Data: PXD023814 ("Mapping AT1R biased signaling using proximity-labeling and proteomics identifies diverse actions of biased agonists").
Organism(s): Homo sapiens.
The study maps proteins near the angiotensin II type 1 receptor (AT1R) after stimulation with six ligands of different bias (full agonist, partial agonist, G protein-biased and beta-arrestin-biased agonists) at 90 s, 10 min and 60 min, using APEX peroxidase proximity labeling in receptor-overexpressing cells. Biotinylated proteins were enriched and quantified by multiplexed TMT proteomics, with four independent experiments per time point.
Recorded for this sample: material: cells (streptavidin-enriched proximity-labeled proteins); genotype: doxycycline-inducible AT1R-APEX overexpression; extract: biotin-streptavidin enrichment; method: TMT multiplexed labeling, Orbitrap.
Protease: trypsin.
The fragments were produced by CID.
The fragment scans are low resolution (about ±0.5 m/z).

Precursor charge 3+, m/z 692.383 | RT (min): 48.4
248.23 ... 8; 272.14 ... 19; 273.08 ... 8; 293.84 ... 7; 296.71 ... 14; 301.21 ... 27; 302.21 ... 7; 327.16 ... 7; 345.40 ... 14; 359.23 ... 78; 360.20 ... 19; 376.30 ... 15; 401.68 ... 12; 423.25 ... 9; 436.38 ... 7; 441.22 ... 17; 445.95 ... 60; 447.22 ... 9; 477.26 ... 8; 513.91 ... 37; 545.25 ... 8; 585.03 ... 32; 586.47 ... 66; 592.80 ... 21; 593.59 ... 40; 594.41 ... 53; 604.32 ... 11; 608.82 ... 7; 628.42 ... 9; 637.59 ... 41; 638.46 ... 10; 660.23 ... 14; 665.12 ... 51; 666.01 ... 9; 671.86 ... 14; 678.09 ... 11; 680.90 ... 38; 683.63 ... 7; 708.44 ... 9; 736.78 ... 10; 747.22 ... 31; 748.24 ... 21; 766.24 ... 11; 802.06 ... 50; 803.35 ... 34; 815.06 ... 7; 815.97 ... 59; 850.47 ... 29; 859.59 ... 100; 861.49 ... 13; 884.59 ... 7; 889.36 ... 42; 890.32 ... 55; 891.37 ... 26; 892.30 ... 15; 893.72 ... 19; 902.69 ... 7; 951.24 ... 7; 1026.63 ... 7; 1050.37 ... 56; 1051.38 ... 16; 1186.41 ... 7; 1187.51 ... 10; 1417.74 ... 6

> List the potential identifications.
1) (+229.16)-APPPPISPTQLSDVSSPR - confident, 99%

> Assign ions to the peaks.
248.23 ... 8 b3++; 272.14 ... 19 y2+; 273.08 ... 8 ?; 293.84 ... 7 ?; 296.71 ... 14 b4++; 301.21 ... 27 b1+; 302.21 ... 7 ?; 327.16 ... 7 ?; 345.40 ... 14 b5++; 359.23 ... 78 y3+; 360.20 ... 19 y3+ iso1; 376.30 ... 15 ?; 401.68 ... 12 b6++; 423.25 ... 9 ?; 436.38 ... 7 ?; 441.22 ... 17 ?; 445.95 ... 60 y4+; 447.22 ... 9 ?; 477.26 ... 8 b3-H2O+; 513.91 ... 37 ?; 545.25 ... 8 ?; 585.03 ... 32 ?; 586.47 ... 66 ?; 592.80 ... 21 ?; 593.59 ... 40 y11++; 594.41 ... 53 ?; 604.32 ... 11 ?; 608.82 ... 7 b10++; 628.42 ... 9 y12-H2O++; 637.59 ... 41 y12++; 638.46 ... 10 ?; 660.23 ... 14 y6+; 665.12 ... 51 b11++; 666.01 ... 9 ?; 671.86 ... 14 ?; 678.09 ... 11 ?; 680.90 ... 38 ?; 683.63 ... 7 ?; 708.44 ... 9 b12++; 736.78 ... 10 ?; 747.22 ... 31 y7+; 748.24 ... 21 ?; 766.24 ... 11 b13++; 802.06 ... 50 ?; 803.35 ... 34 ?; 815.06 ... 7 ?; 815.97 ... 59 ?; 850.47 ... 29 ?; 859.59 ... 100 ?; 861.49 ... 13 a7+; 884.59 ... 7 ?; 889.36 ... 42 b7+; 890.32 ... 55 ?; 891.37 ... 26 ?; 892.30 ... 15 ?; 893.72 ... 19 ?; 902.69 ... 7 b16++; 951.24 ... 7 b17++; 1026.63 ... 7 ?; 1050.37 ... 56 ?; 1051.38 ... 16 ?; 1186.41 ... 7 y11+; 1187.51 ... 10 ?; 1417.74 ... 6 ?